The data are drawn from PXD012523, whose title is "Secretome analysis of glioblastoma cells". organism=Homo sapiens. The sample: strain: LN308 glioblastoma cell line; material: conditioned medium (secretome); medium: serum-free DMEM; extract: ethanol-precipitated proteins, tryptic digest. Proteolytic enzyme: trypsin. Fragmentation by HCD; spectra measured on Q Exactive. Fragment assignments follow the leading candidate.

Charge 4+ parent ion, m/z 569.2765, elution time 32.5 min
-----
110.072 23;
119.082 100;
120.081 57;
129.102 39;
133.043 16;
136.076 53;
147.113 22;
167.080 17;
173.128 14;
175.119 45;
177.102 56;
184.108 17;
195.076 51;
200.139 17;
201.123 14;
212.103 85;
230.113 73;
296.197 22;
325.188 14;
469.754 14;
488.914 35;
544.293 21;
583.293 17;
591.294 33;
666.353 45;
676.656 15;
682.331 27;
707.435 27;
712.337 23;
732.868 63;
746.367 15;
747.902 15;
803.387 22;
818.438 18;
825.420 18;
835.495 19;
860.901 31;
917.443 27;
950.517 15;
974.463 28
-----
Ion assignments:
175.12  y1
707.44  y5
835.50  y6
950.52  y7
544.29  y8²⁺
666.35  y10²⁺
746.37  y11²⁺
803.39  y12²⁺
860.90  y13²⁺
917.44  y14²⁺
974.46  y15²⁺
682.33  y16³⁺
230.11  b2
200.14  y3-NH3²⁺
212.10  b2-H2O
325.19  int. PNL
110.07  Imm-H
120.08  Imm-F
133.04  Imm-C(cam)
Peptide call: TQPNLDNC(cam)PFHDQPH(cam)LKR (tentative, 55%); TQPNLDNC(cam)PFHDQPHLK(cam)R (speculative, 15%)
Observed mass: 2273.077 Da